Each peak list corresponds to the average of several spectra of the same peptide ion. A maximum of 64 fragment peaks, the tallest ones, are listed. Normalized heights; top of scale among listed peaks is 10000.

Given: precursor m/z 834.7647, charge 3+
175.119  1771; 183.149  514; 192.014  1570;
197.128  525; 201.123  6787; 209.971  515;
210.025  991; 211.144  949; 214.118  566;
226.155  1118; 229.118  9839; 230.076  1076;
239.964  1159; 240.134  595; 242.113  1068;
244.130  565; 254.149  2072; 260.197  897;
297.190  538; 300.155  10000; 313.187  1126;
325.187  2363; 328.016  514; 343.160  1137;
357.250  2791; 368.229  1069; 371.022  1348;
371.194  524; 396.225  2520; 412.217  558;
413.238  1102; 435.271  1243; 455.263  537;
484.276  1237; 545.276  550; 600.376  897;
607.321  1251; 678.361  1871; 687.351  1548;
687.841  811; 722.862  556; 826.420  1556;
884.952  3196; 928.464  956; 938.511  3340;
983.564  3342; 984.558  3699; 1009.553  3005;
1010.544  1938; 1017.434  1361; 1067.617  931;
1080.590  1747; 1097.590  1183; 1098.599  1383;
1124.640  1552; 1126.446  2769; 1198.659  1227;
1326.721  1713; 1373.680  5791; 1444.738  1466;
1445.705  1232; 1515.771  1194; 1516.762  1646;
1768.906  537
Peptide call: DLALAYSPGVAAP[+31.9898]C[+57.0215]LEIEKDPLK (confidence 0.99)
Molecular formula: C111H180N26O37S
Theoretical neutral mass: 2501.2723 Da
Protein: NADP-dependent malic enzyme (maeB, P76558)
Residues: 34-56
Taxon: Escherichia coli
Ion assignments:
175.119  1771 <?>; 183.149  514 <internal-PL-CO>; 192.014  1570 <?>;
197.128  525 <?>; 201.123  6787 <a2>; 209.971  515 <?>;
210.025  991 <?>; 211.144  949 <internal-PL>; 214.118  566 <?>;
226.155  1118 <?>; 229.118  9839 <b2>; 230.076  1076 <?>;
239.964  1159 <?>; 240.134  595 <?>; 242.113  1068 <internal-SPG>;
244.130  565 <internal-KD>; 254.149  2072 <internal-PGV>; 260.197  897 <y2>;
297.190  538 <?>; 300.155  10000 <b3>; 313.187  1126 <?>;
325.187  2363 <internal-PGVA>; 328.016  514 <?>; 343.160  1137 <?>;
357.250  2791 <y3>; 368.229  1069 <?>; 371.022  1348 <?>;
371.194  524 <internal-VAAP[+31.9898]>; 396.225  2520 <internal-PGVAA>; 412.217  558 <?>;
413.238  1102 <b4>; 435.271  1243 <?>; 455.263  537 <?>;
484.276  1237 <b5>; 545.276  550 <?>; 600.376  897 <y5>;
607.321  1251 <?>; 678.361  1871 <?>; 687.351  1548 <y11++>;
687.841  811 <y11++ 13C>; 722.862  556 <y12++>; 826.420  1556 <?>;
884.952  3196 <y16++>; 928.464  956 <y17++>; 938.511  3340 <?>;
983.564  3342 <?>; 984.558  3699 <?>; 1009.553  3005 <?>;
1010.544  1938 <?>; 1017.434  1361 <?>; 1067.617  931 <?>;
1080.590  1747 <?>; 1097.590  1183 <?>; 1098.599  1383 <?>;
1124.640  1552 <?>; 1126.446  2769 <?>; 1198.659  1227 <?>;
1326.721  1713 <?>; 1373.680  5791 <y11>; 1444.738  1466 <y12>;
1445.705  1232 <?>; 1515.771  1194 <y13>; 1516.762  1646 <y13 13C>;
1768.906  537 <y16>

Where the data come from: The analysed material came from Escherichia coli. Fragmentation method: HCD.